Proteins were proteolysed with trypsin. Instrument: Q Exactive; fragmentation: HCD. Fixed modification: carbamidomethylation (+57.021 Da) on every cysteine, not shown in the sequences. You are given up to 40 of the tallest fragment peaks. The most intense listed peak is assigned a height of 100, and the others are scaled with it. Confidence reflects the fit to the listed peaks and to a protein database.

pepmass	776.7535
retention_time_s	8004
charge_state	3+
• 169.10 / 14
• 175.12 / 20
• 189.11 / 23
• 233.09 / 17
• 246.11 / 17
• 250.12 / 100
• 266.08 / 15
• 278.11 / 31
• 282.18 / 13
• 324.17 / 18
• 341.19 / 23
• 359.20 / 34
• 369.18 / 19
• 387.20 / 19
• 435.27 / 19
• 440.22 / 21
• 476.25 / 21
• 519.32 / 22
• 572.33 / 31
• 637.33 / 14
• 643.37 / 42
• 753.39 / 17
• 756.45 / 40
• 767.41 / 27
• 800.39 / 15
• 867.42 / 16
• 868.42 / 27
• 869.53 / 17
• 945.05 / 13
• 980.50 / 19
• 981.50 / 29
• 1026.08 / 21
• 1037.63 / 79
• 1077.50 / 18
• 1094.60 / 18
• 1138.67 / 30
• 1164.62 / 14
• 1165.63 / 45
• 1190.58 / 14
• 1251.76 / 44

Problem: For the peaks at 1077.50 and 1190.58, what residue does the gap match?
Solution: Taking the difference yields 113.08, in agreement with leucine or isoleucine (L/I), residue mass 113.08.

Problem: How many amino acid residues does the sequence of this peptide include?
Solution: Its length is 20 residues.

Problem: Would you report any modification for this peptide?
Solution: No reportable modification.

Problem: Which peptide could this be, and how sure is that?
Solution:
1) NYYDVVSHVITPAIIAHFIR (prob. 99%)

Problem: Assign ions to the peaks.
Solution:
- y1, 175.12
- y3, 435.27
- y4, 572.33
- y5, 643.37
- y6, 756.45
- y9, 1037.63
- y9++, 519.32
- y10, 1138.67
- y11, 1251.76
- y18++, 1026.08
- b2, 278.11
- b9, 1077.50
- b10, 1190.58
- a2, 250.12
- precursor++, 1164.62
- internal-PA, 169.10
- internal-PAI, 282.18
- internal-VSH, 324.17

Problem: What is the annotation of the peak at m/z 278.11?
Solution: The ion b2 accounts for m/z 278.11: the first 2 residues (NY), charge 1+.